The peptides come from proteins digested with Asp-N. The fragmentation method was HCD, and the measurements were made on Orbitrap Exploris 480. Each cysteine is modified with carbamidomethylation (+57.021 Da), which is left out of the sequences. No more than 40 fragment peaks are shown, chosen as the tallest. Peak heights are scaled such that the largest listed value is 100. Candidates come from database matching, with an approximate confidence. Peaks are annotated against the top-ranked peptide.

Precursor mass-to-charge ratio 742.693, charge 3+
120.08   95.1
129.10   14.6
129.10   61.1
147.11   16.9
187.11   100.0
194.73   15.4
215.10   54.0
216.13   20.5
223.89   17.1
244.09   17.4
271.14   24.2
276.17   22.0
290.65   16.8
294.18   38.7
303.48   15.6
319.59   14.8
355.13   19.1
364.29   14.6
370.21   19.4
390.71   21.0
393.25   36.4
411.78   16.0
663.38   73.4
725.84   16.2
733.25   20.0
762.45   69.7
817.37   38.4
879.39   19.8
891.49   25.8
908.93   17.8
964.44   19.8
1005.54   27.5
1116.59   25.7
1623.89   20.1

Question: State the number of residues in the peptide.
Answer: The peptide has 20 residues.

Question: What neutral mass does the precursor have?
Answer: Applying (m/z − 1.00728) × 3 yields 2225.057 Da.

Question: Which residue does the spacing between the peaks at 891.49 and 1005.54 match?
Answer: Gap of 114.05 observed, consistent with residue mass 114.04 for asparagine (N).

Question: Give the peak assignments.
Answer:
120.08,imm. F
129.10,y_1-18
147.11,y_1
187.11,a_2
215.10,b_2
216.13,int SK
244.09,int NE
271.14,int VGN
276.17,y_2-18
294.18,y_2
370.21,int VGNV
393.25,y_3
663.38,y_6
762.45,y_7
817.37,b_8
891.49,y_8
964.44,b_9
1005.54,y_9

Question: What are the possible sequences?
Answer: DVSKNGSEFEQNEVGNVVFK, secure, 99%

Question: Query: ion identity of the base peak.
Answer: Assignment for m/z 187.11: a_2, i.e. the first 2 residues (DV), charge 1+, minus CO.